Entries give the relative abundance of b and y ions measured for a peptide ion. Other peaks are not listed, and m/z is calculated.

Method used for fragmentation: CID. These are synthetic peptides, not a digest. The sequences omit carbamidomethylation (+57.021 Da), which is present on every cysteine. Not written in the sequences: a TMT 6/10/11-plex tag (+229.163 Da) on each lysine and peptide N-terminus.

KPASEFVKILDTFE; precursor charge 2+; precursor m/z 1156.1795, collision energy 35
1724.931, 130 <y13>; 1688.071, 10 <b9>; 1556.841, 10 <y11>;
1340.766, 20 <y9>; 1217.729, 30 <b7>; 1193.698, 10 <y8>;
1118.661, 50 <b6>; 1094.630, 50 <y7>; 1082.653, 160 <b13^2+>;
1009.119, 330 <b12^2+>; 971.593, 40 <b5>; 958.595, 999 <b11^2+>;
901.081, 160 <b10^2+>; 862.969, 40 <y13^2+>; 844.539, 180 <b9^2+>;
787.997, 110 <b8^2+>; 778.924, 10 <y11^2+>; 755.518, 10 <b3>;
587.428, 180 <b1>

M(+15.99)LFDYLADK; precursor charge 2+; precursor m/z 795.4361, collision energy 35
1214.596, 609 <b8>; 1213.667, 220 <y8>; 1100.583, 240 <y7>;
1099.570, 90 <b7>; 1028.532, 120 <b6>; 953.514, 190 <y6>;
915.448, 90 <b5>; 838.487, 999 <y5>; 752.385, 500 <b4>;
675.424, 150 <y4>; 637.358, 70 <b3>; 562.340, 210 <y3>;
491.303, 140 <y2>; 490.290, 60 <b2>; 377.206, 160 <b1>;
376.276, 909 <y1>

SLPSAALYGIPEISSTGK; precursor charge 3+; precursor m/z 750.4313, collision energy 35
1217.694, 20 <y10>; 1202.698, 709 <b10>; 1160.672, 10 <y9>;
1089.614, 120 <b9>; 1047.588, 999 <y8>; 1032.593, 140 <b8>;
967.046, 30 <y17^2+>; 950.536, 40 <y7>; 910.504, 20 <y16^2+>;
869.529, 150 <b7>; 861.977, 20 <y15^2+>; 821.493, 70 <y6>;
818.461, 60 <y14^2+>; 782.943, 200 <y13^2+>; 756.445, 70 <b6>;
708.409, 240 <y5>; 690.882, 100 <y11^2+>; 685.408, 80 <b5>;
621.377, 210 <y4>; 614.371, 40 <b4>; 609.351, 70 <y10^2+>;
580.840, 20 <y9^2+>; 534.345, 250 <y3>; 527.339, 20 <b3>;
524.298, 370 <y8^2+>; 475.771, 20 <y7^2+>; 433.297, 619 <y2>;
430.286, 80 <b2>; 376.276, 280 <y1>; 317.202, 10 <b1>

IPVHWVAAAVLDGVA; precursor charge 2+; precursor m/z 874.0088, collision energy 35
1558.894, 10 <b13>; 1404.763, 20 <y14>; 1273.762, 30 <b10>;
1208.642, 20 <y12>; 1174.693, 50 <b9>; 1103.656, 40 <b8>;
1071.583, 20 <y11>; 1032.619, 30 <b7>; 961.582, 60 <b6>;
885.504, 20 <y10>; 862.514, 30 <b5>; 829.485, 999 <b14^2+>;
786.436, 60 <y9>; 779.951, 440 <b13^2+>; 751.440, 240 <b12^2+>;
715.398, 120 <y8>; 702.885, 60 <y14^2+>; 693.927, 160 <b11^2+>;
676.434, 70 <b4>; 644.361, 50 <y7>; 637.385, 280 <b10^2+>;
604.825, 30 <y12^2+>; 587.850, 220 <b9^2+>; 573.324, 30 <y6>;
552.332, 90 <b8^2+>; 539.375, 10 <b3>; 516.813, 70 <b7^2+>;
474.256, 40 <y5>; 343.254, 30 <b1>

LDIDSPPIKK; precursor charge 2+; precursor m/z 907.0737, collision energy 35
1470.893, 70 <y9>; 1437.872, 70 <b9>; 1355.866, 180 <y8>;
1242.782, 130 <y7>; 1127.755, 859 <y6>; 1080.614, 40 <b8>;
1040.723, 380 <y5>; 943.670, 100 <y4>; 870.477, 40 <b6>;
846.618, 40 <y3>; 773.424, 240 <b5>; 735.950, 60 <y9^2+>;
733.534, 90 <y2>; 719.440, 120 <b9^2+>; 686.392, 999 <b4>;
678.437, 130 <y8^2+>; 621.895, 20 <y7^2+>; 571.365, 80 <b3>;
564.381, 400 <y6^2+>; 520.865, 70 <y5^2+>; 458.281, 260 <b2>;
376.276, 80 <y1>; 343.254, 50 <b1>

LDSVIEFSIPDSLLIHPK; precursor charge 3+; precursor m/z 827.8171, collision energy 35
1872.057, 30 <b15>; 1758.973, 20 <b14>; 1445.773, 40 <b11>;
1248.751, 330 <y9>; 1233.693, 270 <b9>; 1151.699, 50 <y8>;
1120.609, 100 <b8>; 1070.099, 150 <y17^2+>; 1053.588, 60 <b17^2+>;
1036.672, 40 <y7>; 1033.577, 120 <b7>; 1012.585, 90 <y16^2+>;
1005.061, 569 <b16^2+>; 949.640, 50 <y6>; 919.535, 40 <y14^2+>;
886.508, 220 <b6>; 862.993, 10 <y13^2+>; 836.556, 80 <y5>;
798.472, 120 <y12^2+>; 757.466, 260 <b5>; 724.937, 80 <y11^2+>;
723.471, 220 <y4>; 681.421, 100 <y10^2+>; 644.382, 150 <b4>;
624.879, 300 <y9^2+>; 610.387, 270 <y3>; 576.353, 20 <y8^2+>;
545.313, 30 <b3>; 518.839, 80 <y7^2+>; 475.323, 50 <y6^2+>;
473.328, 999 <y2>; 458.281, 60 <b2>; 418.781, 20 <y5^2+>;
376.276, 290 <y1>; 362.239, 20 <y4^2+>; 343.254, 90 <b1>;
305.697, 30 <y3^2+>

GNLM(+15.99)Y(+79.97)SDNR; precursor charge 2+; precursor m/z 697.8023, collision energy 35
1220.486, 90 <b8>; 1108.413, 220 <y8>; 1106.443, 919 <b7>;
994.370, 60 <y7>; 991.416, 20 <b6>; 904.384, 50 <b5>;
881.286, 30 <y6>; 734.250, 50 <y5>; 661.354, 110 <b4>;
554.710, 10 <y8^2+>; 514.319, 80 <b3>; 497.689, 20 <y7^2+>;
491.221, 70 <y4>; 404.189, 20 <y3>; 401.235, 90 <b2>;
289.162, 999 <y2>; 287.192, 30 <b1>

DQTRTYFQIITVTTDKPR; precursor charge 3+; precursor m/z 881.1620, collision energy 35
1495.811, 23 <b10>; 1372.836, 23 <y10>; 1259.752, 68 <y9>;
1234.183, 114 <b17^2+>; 1185.657, 114 <b16^2+>; 1149.144, 68 <y17^2+>;
1146.668, 114 <y8>; 1045.620, 91 <y7>; 1034.591, 23 <y15^2+>;
1007.028, 250 <b15^2+>; 994.516, 45 <b6>; 956.541, 45 <y14^2+>;
949.515, 23 <b14^2+>; 946.552, 250 <y6>; 906.017, 68 <y13^2+>;
898.991, 68 <b13^2+>; 848.467, 136 <b12^2+>; 845.504, 999 <y5>;
831.452, 159 <b5>; 824.485, 159 <y12^2+>; 798.933, 227 <b11^2+>;
750.951, 68 <y11^2+>; 748.409, 204 <b10^2+>; 744.457, 45 <y4>;
730.405, 45 <b4>; 691.867, 409 <b9^2+>; 686.922, 45 <y10^2+>;
635.325, 250 <b8^2+>; 630.380, 114 <y9^2+>; 629.430, 227 <y3>;
574.303, 68 <b3>; 571.296, 23 <b7^2+>; 523.314, 45 <y7^2+>;
473.780, 45 <y6^2+>; 473.256, 68 <b2>; 345.197, 23 <b1>;
315.218, 227 <y3^2+>

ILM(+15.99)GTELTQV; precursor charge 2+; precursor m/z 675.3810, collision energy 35
1104.617, 800 <b8>; 1007.508, 75 <y9>; 1003.570, 999 <b7>;
894.424, 100 <y8>; 890.485, 550 <b6>; 761.443, 150 <b5>;
747.388, 50 <y7>; 660.395, 100 <b4>; 603.374, 175 <b3>;
589.319, 100 <y5>; 460.277, 100 <y4>; 456.338, 325 <b2>;
347.193, 250 <y3>; 343.254, 300 <b1>; 246.145, 175 <y2>

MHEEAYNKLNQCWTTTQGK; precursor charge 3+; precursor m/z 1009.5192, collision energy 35
1688.883, 55 <b10>; 1574.840, 111 <b9>; 1565.794, 111 <y11>;
1461.756, 55 <b8>; 1452.710, 389 <y10>; 1338.667, 222 <y9>;
1333.673, 777 <y18^2+>; 1326.141, 166 <b18^2+>; 1265.144, 555 <y17^2+>;
1233.601, 222 <b16^2+>; 1210.609, 555 <y8>; 1200.623, 333 <y16^2+>;
1183.077, 166 <b15^2+>; 1136.101, 611 <y15^2+>; 1132.553, 333 <b14^2+>;
1104.498, 222 <b7>; 1100.583, 444 <y14^2+>; 1082.029, 444 <b13^2+>;
1050.578, 500 <y7>; 1019.051, 166 <y13^2+>; 990.455, 333 <b6>;
988.990, 444 <b12^2+>; 962.030, 333 <y12^2+>; 908.974, 999 <b11^2+>;
864.499, 943 <y6>; 844.945, 611 <b10^2+>; 827.392, 333 <b5>;
787.924, 721 <b9^2+>; 763.451, 721 <y5>; 756.355, 500 <b4>;
731.382, 833 <b8^2+>; 662.403, 500 <y4>; 627.312, 500 <b3>;
561.356, 278 <y3>; 498.270, 222 <b2>; 433.297, 333 <y2>;
376.276, 278 <y1>; 361.211, 166 <b1>